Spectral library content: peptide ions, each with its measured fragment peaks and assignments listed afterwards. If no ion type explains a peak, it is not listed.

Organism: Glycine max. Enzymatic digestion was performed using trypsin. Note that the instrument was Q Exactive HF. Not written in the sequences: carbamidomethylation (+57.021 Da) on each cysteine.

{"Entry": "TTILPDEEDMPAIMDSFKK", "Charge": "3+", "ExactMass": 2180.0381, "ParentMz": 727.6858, "mz": [1540.710, 1411.652, 1282.624, 1167.588, 1036.548, 939.496, 868.465, 755.376, 717.238, 624.335, 586.198, 528.249, 518.781, 509.309, 489.146, 471.175, 429.270, 422.277, 413.224, 411.261, 374.118, 356.109, 342.130, 334.107, 316.187, 298.176, 282.181, 276.170, 275.208, 247.074, 245.077, 227.175, 217.081, 215.139, 213.087, 211.144, 203.103, 199.180, 187.144, 185.092, 183.149, 175.107, 169.097], "y": [5, 8, 16, 19, 79, 13, 15, 28, 15, 15, 66, 10, 2, 28, 8, 29, 4, 4, 2, 4, 11, 6, 30, 2, 31, 100, 7, 5, 11, 2, 12, 4, 2, 8, 35, 5, 41, 14, 7, 57, 5, 24, 12], "assignment": ["y(13)", "y(12)", "y(11)", "y(10)", "y(9)", "y(8)", "y(7)", "y(6)", "internal PDEEDM", "y(5)", "internal PDEED", "internal PAIMD", "y(9)++", "y(4)", "internal DEED", "internal PDEE", "b(4)", "y(3)", "internal MPAI", "b(4)-H2O", "internal DEE", "internal DEE-H2O", "internal PDE", "internal MDS", "b(3)", "b(3)-H2O", "internal PAI", "internal FK", "y(2)", "internal DM", "internal DE", "internal IL", "internal DE-CO", "internal TI", "internal PD", "internal LP", "b(2)", "internal IL-CO", "internal TI-CO", "b(2)-H2O", "internal LP-CO", "a(2)", "internal PA"]}
Match probability: 99%

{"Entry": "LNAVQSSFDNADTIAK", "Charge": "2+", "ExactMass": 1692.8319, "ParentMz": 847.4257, "mz": [1395.672, 1296.607, 1279.589, 1278.588, 1168.538, 1081.510, 994.475, 732.396, 618.346, 547.314, 432.282, 398.241, 370.246, 331.233, 299.171, 285.156, 282.145, 228.134, 218.149, 211.108, 200.139, 147.112, 130.086, 129.102, 120.080], "y": [5, 15, 29, 6, 31, 18, 4, 9, 4, 4, 13, 10, 13, 4, 100, 6, 41, 95, 12, 6, 5, 14, 11, 13, 4], "assignment": ["y(13)", "y(12)", "y(12)-NH3", "y(12)-H2O", "y(11)", "y(10)", "y(9)", "y(7)", "y(6)", "y(5)", "y(4)", "b(4)", "a(4)", "y(3)", "b(3)", "internal NAV", "b(3)-NH3", "b(2)", "y(2)", "b(2)-NH3", "a(2)", "y(1)", "y(1)-NH3", "y(1)-H2O", "F immonium"]}
Match probability: 99%

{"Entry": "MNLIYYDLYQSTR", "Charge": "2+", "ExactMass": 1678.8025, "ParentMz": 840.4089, "mz": [1434.722, 1321.646, 1208.559, 1045.495, 882.428, 767.403, 654.321, 491.258, 474.234, 472.260, 444.266, 442.159, 392.182, 363.200, 359.175, 346.174, 342.148, 341.219, 341.166, 331.180, 292.130, 279.098, 277.155, 276.166, 249.160, 246.091, 229.118, 229.064, 228.135, 227.175, 218.096, 201.123, 200.139, 199.181, 175.119, 136.076], "y": [8, 22, 71, 30, 18, 25, 11, 5, 4, 4, 1, 7, 2, 6, 62, 1, 1, 6, 1, 4, 2, 1, 2, 1, 2, 100, 2, 7, 7, 5, 4, 2, 5, 7, 8, 12], "assignment": ["y(11)", "y(10)", "y(9)", "y(8)", "y(7)", "y(6)", "y(5)", "y(4)", "y(4)-NH3", "b(4)", "a(4)", "internal YYD", "internal YDL", "y(3)", "b(3)", "y(3)-NH3", "b(3)-NH3", "internal NLI", "b(3)-H2O", "a(3)", "internal YQ", "internal YD", "internal IY", "y(2)", "internal IY-CO", "b(2)", "internal DL", "b(2)-NH3", "internal NL", "internal LI", "a(2)", "internal DL-CO", "internal NL-CO", "internal LI-CO", "y(1)", "Y immonium"]}
Match probability: 99%

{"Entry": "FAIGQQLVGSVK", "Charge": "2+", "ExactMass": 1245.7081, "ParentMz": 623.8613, "mz": [1028.606, 915.524, 898.500, 858.505, 841.483, 758.416, 730.444, 713.419, 602.386, 489.303, 427.230, 390.234, 370.209, 343.199, 333.214, 332.196, 314.146, 299.172, 257.125, 246.181, 244.130, 242.149, 226.119, 219.113, 191.118, 186.087, 185.128, 171.113, 157.133, 147.113, 145.061, 143.118, 130.086, 129.102, 120.081, 101.071, 86.097], "y": [9, 46, 5, 5, 4, 9, 12, 5, 13, 19, 9, 29, 2, 2, 4, 2, 8, 5, 2, 4, 2, 5, 3, 54, 43, 7, 3, 5, 10, 14, 3, 3, 7, 17, 88, 12, 100], "assignment": ["y(10)", "y(9)", "y(9)-NH3", "y(8)", "y(8)-NH3", "b(7)", "y(7)", "y(7)-NH3", "y(6)", "y(5)", "internal IGQQ", "y(4)", "internal QQL", "internal VGSV", "y(3)", "b(3)", "internal GQQ", "internal IGQ", "internal QQ", "y(2)", "internal VGS", "internal QL", "internal VGS-H2O", "b(2)", "a(2)", "internal GQ", "internal AI", "internal IG", "internal AI-CO", "y(1)", "internal GS", "internal IG-CO", "y(1)-NH3", "y(1)-H2O", "F immonium", "Q immonium", "L/I immonium"]}
Match probability: 99%

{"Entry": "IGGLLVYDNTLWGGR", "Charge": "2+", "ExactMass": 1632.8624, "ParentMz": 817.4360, "mz": [1293.654, 1180.582, 1081.505, 918.447, 803.421, 475.242, 341.218, 331.125, 313.223, 289.163, 284.197, 228.134, 227.174, 215.139, 213.160, 200.140, 199.180, 197.128, 185.164, 175.119, 171.112, 159.091, 143.118, 136.076], "y": [31, 60, 79, 26, 42, 21, 73, 19, 52, 21, 10, 100, 10, 10, 11, 6, 6, 11, 19, 36, 33, 28, 7, 62], "assignment": ["y(11)", "y(10)", "y(9)", "y(8)", "y(7)", "y(4)", "b(4)", "internal DNT", "a(4)", "y(3)", "internal GLL", "b(3)", "internal LL", "internal TL", "internal LV", "a(3)", "internal LL-CO", "internal TL-H2O", "internal LV-CO", "y(1)", "b(2)", "W immonium", "a(2)", "Y immonium"]}
Match probability: 99%

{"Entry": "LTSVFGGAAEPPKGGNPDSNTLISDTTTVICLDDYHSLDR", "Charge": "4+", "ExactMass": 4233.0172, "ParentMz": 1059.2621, "mz": [2123.975, 2010.925, 1923.856, 1808.838, 1707.794, 1606.754, 1506.708, 1505.707, 1406.633, 1389.616, 1293.549, 1276.534, 1160.562, 1133.524, 1020.435, 933.468, 915.450, 905.414, 804.415, 790.380, 786.412, 753.356, 733.385, 715.374, 703.825, 647.284, 627.324, 551.296, 530.294, 501.245, 490.260, 435.220, 403.230, 401.238, 383.229, 373.245, 373.191, 333.156, 323.207, 304.111, 302.171, 290.145], "y": [9, 34, 11, 12, 18, 28, 28, 27, 100, 4, 89, 11, 9, 29, 40, 8, 4, 33, 7, 43, 4, 4, 5, 10, 9, 10, 24, 22, 9, 13, 35, 3, 9, 12, 29, 17, 4, 10, 21, 3, 12, 3], "assignment": ["y(18)", "y(17)", "y(16)", "y(15)", "y(14)", "y(13)", "y(12) M+1", "y(12)", "y(11)", "y(11)-NH3", "y(10)", "y(10)-NH3", "y(20)-H2O++", "y(9)", "y(8)", "b(10)", "b(10)-H2O", "y(7)", "b(9)", "y(6)", "b(9)-H2O", "y(12)++", "b(8)", "b(8)-H2O", "y(11)++", "y(10)++", "y(5)", "internal PPKGGN", "b(5)-H2O", "internal YHSL", "y(4)", "internal TSVF", "y(3)", "b(4)", "b(4)-H2O", "a(4)", "internal VIC", "internal FGGA", "internal PPK", "internal SDT", "b(3)", "y(2)"]}
Match probability: 99%